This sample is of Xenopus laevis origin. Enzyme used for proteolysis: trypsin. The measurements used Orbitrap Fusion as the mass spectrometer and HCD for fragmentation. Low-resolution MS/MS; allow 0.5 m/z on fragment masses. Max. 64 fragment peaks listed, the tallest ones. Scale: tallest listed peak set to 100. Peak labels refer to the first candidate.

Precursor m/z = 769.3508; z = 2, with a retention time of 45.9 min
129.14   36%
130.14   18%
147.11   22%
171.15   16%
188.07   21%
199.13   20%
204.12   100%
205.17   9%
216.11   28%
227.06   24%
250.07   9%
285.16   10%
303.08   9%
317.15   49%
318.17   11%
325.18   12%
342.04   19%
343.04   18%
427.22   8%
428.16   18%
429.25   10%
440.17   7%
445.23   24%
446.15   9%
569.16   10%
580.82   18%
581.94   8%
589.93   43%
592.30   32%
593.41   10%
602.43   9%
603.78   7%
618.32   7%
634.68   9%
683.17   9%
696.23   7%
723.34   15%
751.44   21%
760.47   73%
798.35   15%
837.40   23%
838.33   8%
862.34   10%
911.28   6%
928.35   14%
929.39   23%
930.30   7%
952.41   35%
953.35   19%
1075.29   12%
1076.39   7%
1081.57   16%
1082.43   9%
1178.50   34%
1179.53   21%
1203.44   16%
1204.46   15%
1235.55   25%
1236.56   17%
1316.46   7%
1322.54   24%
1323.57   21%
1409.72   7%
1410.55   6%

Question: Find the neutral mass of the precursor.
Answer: The expression (m/z − 1.00728) × 2 evaluates to 1536.687 Da.

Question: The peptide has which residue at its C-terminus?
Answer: Residue: lysine (K).

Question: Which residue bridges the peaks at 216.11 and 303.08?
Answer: The observed gap, 86.97, agrees with the residue mass of serine (S), 87.03.

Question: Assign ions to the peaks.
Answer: 129.14 = y1-H2O; 147.11 = y1; 188.07 = a2; 199.13 = b2-NH3; 204.12 = y2; 216.11 = b2; 285.16 = b3-H2O; 303.08 = b3; 317.15 = y3; 342.04 = b4-H2O; 427.22 = y4-H2O; 428.16 = y4-NH3; 440.17 = b5-NH3; 445.23 = y4; 446.15 = y4 iso1; 569.16 = b6-NH3; 589.93 = y10++; 592.30 = y5; 593.41 = y5 iso1; 618.32 = y11++; 683.17 = b7-H2O; 696.23 = y13-H2O++; 723.34 = y6; 760.47 = precursor-H2O++; 798.35 = b8-NH3; 837.40 = y7; 838.33 = y7 iso1; 928.35 = b9-H2O; 929.39 = b9-NH3; 930.30 = b9-NH3 iso1; 952.41 = y8; 953.35 = y8 iso1; 1075.29 = b10-H2O; 1081.57 = y9; 1082.43 = y9 iso1; 1178.50 = y10; 1179.53 = y10 iso1; 1203.44 = b11-H2O; 1235.55 = y11; 1236.56 = y11 iso1; 1316.46 = b12-H2O; 1322.54 = y12; 1323.57 = y12 iso1; 1409.72 = y13; 1410.55 = y13 iso1

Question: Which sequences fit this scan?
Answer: QSSGPEDNMFQIGK
ID confidence: 0.99

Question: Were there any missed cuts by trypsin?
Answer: No missed sites.

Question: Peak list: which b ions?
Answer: b2 and b3.

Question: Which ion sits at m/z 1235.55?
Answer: The peak at m/z 1235.55 is the ion y11, which here means the last 11 residues (GPEDNMFQIGK), charge 1+.